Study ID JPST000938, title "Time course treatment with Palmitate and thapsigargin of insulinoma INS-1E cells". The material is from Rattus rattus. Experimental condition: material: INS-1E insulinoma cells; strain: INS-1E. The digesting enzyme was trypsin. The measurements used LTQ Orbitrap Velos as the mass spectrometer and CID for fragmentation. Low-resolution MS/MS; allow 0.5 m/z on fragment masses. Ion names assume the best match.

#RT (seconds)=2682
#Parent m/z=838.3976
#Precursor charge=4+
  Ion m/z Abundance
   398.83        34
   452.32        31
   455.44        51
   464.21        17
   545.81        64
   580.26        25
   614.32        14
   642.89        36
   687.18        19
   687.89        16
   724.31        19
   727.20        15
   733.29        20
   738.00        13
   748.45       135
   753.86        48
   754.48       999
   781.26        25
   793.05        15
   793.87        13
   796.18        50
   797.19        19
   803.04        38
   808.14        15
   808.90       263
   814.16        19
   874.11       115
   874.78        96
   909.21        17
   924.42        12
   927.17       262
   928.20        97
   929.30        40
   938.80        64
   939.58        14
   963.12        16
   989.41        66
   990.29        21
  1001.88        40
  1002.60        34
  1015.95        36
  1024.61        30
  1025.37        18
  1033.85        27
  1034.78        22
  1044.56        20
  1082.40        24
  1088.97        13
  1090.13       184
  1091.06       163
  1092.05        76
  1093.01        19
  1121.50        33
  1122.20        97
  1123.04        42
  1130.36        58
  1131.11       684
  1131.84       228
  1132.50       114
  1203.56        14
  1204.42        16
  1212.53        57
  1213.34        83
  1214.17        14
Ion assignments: [(874.78, "y13²⁺"), (989.41, "y15²⁺ +TE"), (1082.40, "y17²⁺ +DA"), (1131.11, "y18²⁺ +P"), (754.48, "y18³⁺"), (1212.53, "y19²⁺ +Y"), (808.90, "y19³⁺"), (452.32, "b1 +(itraq8)-F"), (580.26, "b2 +Q"), (1122.20, "y18-H2O²⁺"), (748.45, "y18-H2O³⁺")]
Matches: {"(itraq8)-FQM(ox)SLYPDATEGENYGDM(ox)SK(itraq8)VDGR": "99%"}
Elemental formula: C129[13C]14H220N36[15N]2O50S2 | Intensity explained: 50% | Backbone bonds with an ion: 7 of 23 | Source protein: Vacuolar protein sorting 13 homolog C (Vps13c, A0A8I5ZMR7) | Protein positions: 1646-1669 | Precursor neutral mass: 3349.561 Da | Order not fixed by the main ion series: M3-L5, D8-A9, T10-E11, G12-R24